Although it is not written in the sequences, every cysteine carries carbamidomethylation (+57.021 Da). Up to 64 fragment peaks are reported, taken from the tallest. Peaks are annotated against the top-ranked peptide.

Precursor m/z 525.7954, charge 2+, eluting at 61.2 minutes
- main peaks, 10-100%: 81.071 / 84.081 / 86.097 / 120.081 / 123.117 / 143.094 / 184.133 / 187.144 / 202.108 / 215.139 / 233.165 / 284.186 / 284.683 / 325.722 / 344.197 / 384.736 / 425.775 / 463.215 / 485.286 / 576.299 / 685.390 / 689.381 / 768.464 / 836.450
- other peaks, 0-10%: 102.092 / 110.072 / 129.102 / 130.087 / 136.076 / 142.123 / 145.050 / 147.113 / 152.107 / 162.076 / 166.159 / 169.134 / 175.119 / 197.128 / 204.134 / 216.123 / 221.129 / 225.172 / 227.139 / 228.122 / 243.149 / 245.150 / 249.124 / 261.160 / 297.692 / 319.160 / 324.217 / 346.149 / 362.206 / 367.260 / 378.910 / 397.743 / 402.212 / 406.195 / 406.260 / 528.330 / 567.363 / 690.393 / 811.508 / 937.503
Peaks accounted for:
86.097 immonium L/I
120.081 immonium F
576.299 y6
463.215 y5
187.144 a2
84.081 immonium K-NH3
344.197 b3-H2O
836.450 y8
215.139 b2
689.381 y7
204.134 y2
129.102 y1-H2O
197.128 b2-H2O
147.113 y1
362.206 b3
406.195 y4
130.087 y1-NH3
319.160 y3
937.503 y9
Likeliest peptide: LTFIIGSDGK, probability 99%
Monoisotopic mass: 1049.5757 Da
Mass error: +0.5 ppm
Cleavages seen: 9 of 9
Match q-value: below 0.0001
Protein: thioredoxin-dependent peroxiredoxin (Esi_0015_0018, D8LFG4)
Taxon: Ectocarpus siliculosus
Precursor neutral mass: 1049.576 Da
Stretches of unproven order: none

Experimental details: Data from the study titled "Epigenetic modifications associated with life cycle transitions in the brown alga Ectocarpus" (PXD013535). The biological source of the sample is Ectocarpus siliculosus. Experimental condition: strain: Ec32; material: histones from isolated nuclei; extract: acid-extracted histones, SDS-PAGE gel band, protease digest. Protein cleavage by trypsin. Instrument = Q Exactive HF-X; fragmentation = HCD.